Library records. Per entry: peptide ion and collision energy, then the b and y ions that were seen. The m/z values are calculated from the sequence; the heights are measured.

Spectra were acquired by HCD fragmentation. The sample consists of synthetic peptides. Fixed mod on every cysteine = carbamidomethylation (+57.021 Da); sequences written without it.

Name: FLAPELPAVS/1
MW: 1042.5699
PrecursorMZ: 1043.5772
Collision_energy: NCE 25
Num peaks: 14
205.118 20 y2+
261.160 20 b2+
332.197 40 b3+
373.208 549 y4+
429.250 30 b4+
486.292 140 y5+
558.292 240 b5+
615.335 10 y6+
671.376 999 b6+
712.388 649 y7+
768.429 40 b7+
783.425 180 y8+
839.466 120 b8+
938.535 430 b9+

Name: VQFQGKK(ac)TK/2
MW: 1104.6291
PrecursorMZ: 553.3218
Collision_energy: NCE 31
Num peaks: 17
147.113 70 y1+
228.134 669 b2+
248.160 60 y2+
366.224 20 y6++
375.203 80 b3+
418.266 160 y3+
439.758 320 y7++
503.261 20 b4+
503.788 240 y8++
546.361 50 y4+
603.382 390 y5+
688.378 10 b6+
731.441 190 y6+
858.483 30 b7+
878.509 999 y7+
959.531 20 b8+
1006.568 30 y8+

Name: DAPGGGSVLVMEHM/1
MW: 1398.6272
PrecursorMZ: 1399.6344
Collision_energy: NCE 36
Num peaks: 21
284.124 20 b3+
287.117 999 y2+
341.146 10 b4+
416.160 290 y3+
542.221 120 b7+
547.200 569 y4+
641.289 250 b8+
646.269 420 y5+
754.373 420 b9+
759.353 320 y6+
853.441 300 b10+
858.421 70 y7+
945.453 50 y8+
984.482 80 b11+
1002.475 50 y9+
1059.496 50 y10+
1113.525 60 b12+
1116.518 50 y11+
1213.570 270 y12+
1250.583 80 b13+
1284.608 140 y13+

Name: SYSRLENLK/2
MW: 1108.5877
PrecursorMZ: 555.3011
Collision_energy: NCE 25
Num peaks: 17
147.113 829 y1+
251.103 140 b2+
260.197 260 y2+
338.135 20 b3+
374.240 280 y3+
425.706 160 b7++
430.253 90 y7++
482.248 90 b8++
494.236 90 b4+
503.282 50 y4+
511.785 60 y8++
607.320 70 b5+
616.366 80 y5+
736.362 410 b6+
850.405 759 b7+
859.500 210 y7+
963.489 999 b8+

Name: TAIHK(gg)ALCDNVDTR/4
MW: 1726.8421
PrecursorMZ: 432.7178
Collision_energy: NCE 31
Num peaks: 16
173.092 110 b2+
175.119 120 y1+
245.635 20 y4++
276.167 999 y2+
368.709 20 b6++
375.522 20 b9+++
391.194 689 y3+
423.235 60 b4+
425.251 60 b7++
490.262 160 y4+
505.266 50 b8++
562.779 70 b9++
604.305 30 y5+
619.801 30 b10++
736.410 50 b6+
849.494 60 b7+

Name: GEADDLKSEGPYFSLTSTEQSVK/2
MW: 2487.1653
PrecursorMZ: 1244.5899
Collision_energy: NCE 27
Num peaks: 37
187.071 40 b2+
246.181 20 y2+
258.108 40 b3+
333.213 210 y3+
373.135 40 b4+
461.272 170 y4+
488.162 100 b5+
590.314 100 y5+
601.246 430 b6+
691.362 100 y6+
729.341 200 b7+
778.394 210 y7+
816.373 240 b8+
879.442 250 y8+
944.470 420 y17++
945.416 509 b9+
992.526 160 y9+
1001.012 999 y18++
1002.437 250 b10+
1058.526 500 y19++
1078.487 30 b20++
1079.558 360 y10+
1116.039 160 y20++
1122.003 40 b21++
1151.558 500 y21++
1171.537 120 b22++
1226.626 440 y11+
1262.554 120 b12+
1409.622 210 b13+
1486.742 330 y13+
1496.654 80 b14+
1543.764 649 y14+
1609.738 130 b15+
1672.807 160 y15+
1710.786 70 b16+
1759.839 629 y16+
1887.933 90 y17+

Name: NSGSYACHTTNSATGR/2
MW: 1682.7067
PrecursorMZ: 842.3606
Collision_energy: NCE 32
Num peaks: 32
175.119 110 y1+
202.082 340 b2+
232.140 180 y2+
259.104 130 b3+
333.188 150 y3+
346.136 270 b4+
404.225 130 y4+
472.731 190 y9++
491.257 220 y5+
509.199 50 b5+
552.746 220 y10++
580.236 110 b6+
588.265 270 y11++
605.300 270 y6+
669.796 280 y12++
706.348 529 y7+
713.312 170 y13++
740.267 40 b7+
741.823 400 y14++
785.339 290 y15++
807.396 999 y8+
877.326 110 b8+
944.454 919 y9+
978.373 90 b9+
1079.421 50 b10+
1104.485 959 y10+
1175.522 769 y11+
1193.464 30 b11+
1338.586 210 y12+
1351.533 40 b13+
1425.618 100 y13+
1482.639 120 y14+

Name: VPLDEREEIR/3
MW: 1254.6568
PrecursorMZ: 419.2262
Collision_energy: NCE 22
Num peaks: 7
197.128 26 b2+
288.203 39 y2+
416.220 224 y6++
425.239 26 b4+
473.733 79 y7++
530.275 316 y8++
578.801 999 y9++